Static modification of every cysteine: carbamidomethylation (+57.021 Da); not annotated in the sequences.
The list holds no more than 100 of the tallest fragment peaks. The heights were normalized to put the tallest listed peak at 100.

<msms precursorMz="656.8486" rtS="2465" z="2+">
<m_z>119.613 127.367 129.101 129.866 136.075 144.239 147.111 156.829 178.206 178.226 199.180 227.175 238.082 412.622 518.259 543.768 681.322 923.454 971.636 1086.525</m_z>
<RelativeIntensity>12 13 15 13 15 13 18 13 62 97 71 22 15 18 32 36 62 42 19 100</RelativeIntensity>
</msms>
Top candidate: ILYK(+114.04)YEQNK
Match confidence: almost certain, 99%
Modified residues: a diglycine remnant of ubiquitin on K4; Formula: C60H93N15O18; Theoretical neutral mass: 1311.6823 Da; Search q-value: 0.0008; Species: Homo sapiens; Neutral mass: 1311.683 Da; Order not shown by the fragments: E6-N8
Ions assigned: 147.111 y1 | 518.259 y4 | 681.322 y5 | 923.454 y6 | 1086.525 y7 | 543.768 y7^2 | 227.175 b2 | 199.180 a2 | 136.075 imm(Y)

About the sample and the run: The sample comes from Homo sapiens. Cleavage enzyme: trypsin. Instrument used: Orbitrap Fusion Lumos. Fragmentation used: HCD.